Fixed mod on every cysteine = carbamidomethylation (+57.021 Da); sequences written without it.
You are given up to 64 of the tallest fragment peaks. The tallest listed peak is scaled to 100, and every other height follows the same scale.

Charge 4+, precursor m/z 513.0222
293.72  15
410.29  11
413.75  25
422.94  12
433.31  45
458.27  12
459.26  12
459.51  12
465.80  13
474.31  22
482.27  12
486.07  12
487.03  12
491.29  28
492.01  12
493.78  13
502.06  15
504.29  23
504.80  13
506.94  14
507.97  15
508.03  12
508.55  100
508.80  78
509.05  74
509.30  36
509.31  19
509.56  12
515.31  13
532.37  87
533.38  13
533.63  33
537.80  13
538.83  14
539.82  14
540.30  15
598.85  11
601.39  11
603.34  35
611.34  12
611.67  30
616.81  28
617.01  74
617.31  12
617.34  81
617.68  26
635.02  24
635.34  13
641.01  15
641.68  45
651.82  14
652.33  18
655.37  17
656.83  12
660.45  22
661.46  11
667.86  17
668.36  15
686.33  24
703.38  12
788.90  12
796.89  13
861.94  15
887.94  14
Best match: SLKKEEEEEEASKVASKK
Reliability: 0.99
Modified residues: none | Formula: C86H149N23O34 | Monoisotopic mass: 2048.0637 Da | Precursor mass error: -2.0 ppm | Matched intensity: 34% | Cleavages seen: 12 of 17 | Protein match: Alpha-internexin (INA, Q16352) | Organism: Homo sapiens | Precursor neutral mass: 2048.060 Da | Cleavage: one end was not made by the enzyme | Order taken from the database: S1-L2, E10-A11, A15-S16
Explained peaks:
b5++ 293.72
b7++ 422.94
y4 433.31
y9++ 474.31
p-H2O++++ 508.55
y5 532.37
y5 isotope 533.38
y10++ 538.83
y11++ 603.34
y16+++ 617.34
b11++ 651.82
y6 660.45
y6 isotope 661.46
y12++ 667.86
y14++ 796.89
b16++ 887.94

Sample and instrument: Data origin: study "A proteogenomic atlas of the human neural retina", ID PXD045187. Sample from Homo sapiens. Sample details: material: neural retina; clinical group: healthy (no visual impairment). The digesting enzyme was chymotrypsin. Which instrument? timsTOF Pro 2. Fragments were measured at unit resolution, so match them within 0.5 m/z.